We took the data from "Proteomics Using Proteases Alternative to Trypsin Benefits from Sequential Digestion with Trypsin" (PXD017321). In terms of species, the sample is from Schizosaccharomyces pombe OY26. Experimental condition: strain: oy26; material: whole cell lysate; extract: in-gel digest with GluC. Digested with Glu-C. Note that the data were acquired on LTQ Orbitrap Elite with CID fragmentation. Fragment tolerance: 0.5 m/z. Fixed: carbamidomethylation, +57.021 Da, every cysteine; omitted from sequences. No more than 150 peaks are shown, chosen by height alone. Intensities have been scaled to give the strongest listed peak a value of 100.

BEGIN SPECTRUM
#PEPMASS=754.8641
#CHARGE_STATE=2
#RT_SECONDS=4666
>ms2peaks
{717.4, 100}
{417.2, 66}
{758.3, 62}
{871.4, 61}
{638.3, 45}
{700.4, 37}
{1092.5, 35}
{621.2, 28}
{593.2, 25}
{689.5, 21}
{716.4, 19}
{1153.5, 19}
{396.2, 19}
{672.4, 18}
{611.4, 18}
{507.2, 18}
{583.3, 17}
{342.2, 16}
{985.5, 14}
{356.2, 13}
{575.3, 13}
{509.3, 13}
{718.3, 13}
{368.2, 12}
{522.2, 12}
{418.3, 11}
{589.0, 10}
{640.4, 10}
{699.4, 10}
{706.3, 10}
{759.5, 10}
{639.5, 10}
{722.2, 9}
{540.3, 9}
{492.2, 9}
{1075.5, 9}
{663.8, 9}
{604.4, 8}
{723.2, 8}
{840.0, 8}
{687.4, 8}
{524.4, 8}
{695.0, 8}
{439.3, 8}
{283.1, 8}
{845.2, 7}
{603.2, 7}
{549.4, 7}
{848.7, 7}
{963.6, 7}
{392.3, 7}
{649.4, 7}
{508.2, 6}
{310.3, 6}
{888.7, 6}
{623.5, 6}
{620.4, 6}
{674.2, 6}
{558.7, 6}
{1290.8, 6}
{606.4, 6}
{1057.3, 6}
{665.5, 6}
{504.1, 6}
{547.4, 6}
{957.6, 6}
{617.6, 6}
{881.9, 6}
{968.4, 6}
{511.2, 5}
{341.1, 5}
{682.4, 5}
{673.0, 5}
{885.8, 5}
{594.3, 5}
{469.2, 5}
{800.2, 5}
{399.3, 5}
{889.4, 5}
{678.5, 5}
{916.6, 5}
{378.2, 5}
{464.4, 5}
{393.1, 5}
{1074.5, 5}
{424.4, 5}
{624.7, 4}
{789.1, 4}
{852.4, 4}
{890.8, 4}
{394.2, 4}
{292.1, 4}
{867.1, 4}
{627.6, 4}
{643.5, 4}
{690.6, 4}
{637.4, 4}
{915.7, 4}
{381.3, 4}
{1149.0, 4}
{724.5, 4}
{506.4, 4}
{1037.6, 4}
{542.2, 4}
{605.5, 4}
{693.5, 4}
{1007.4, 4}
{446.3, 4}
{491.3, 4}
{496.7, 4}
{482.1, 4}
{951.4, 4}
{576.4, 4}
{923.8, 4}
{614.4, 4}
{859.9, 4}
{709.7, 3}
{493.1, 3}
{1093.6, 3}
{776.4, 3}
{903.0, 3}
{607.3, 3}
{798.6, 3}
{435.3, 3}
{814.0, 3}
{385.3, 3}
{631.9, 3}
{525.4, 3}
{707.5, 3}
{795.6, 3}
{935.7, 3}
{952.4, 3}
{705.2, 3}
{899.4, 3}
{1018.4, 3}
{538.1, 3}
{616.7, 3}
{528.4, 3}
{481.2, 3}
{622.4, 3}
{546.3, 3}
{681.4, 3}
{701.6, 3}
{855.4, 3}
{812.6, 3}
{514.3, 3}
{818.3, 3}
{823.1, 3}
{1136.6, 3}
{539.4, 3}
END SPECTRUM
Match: INQPANLPDEPTAE [0.99]
Calculated mass: 1507.7155 Da; Precursor error: -1.2 ppm; Explained intensity: 32%; Bonds covered: 5 of 13; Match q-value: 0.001; Residues the ladder does not order: I1-Q3, P4-A5, P8-E10, P11-E14
Ions assigned:
- y4+, 417.2
- y7+, 758.3
- y8+, 871.4
- y9+, 985.5
- y11+, 1153.5
- b3+, 356.2
- b6+, 638.3
- b10+, 1092.5
- y9-NH3+, 968.4
- b4-H2O+, 435.3
- b5-NH3+, 507.2
- b6-H2O+, 620.4
- b6-NH3+, 621.2
- b10-H2O+, 1074.5
- b10-NH3+, 1075.5
- y4+ 13C, 418.3
- b5-NH3+ 13C, 508.2
- b6+ 13C, 639.5
- y7+ 13C, 759.5
- b10+ 13C, 1093.6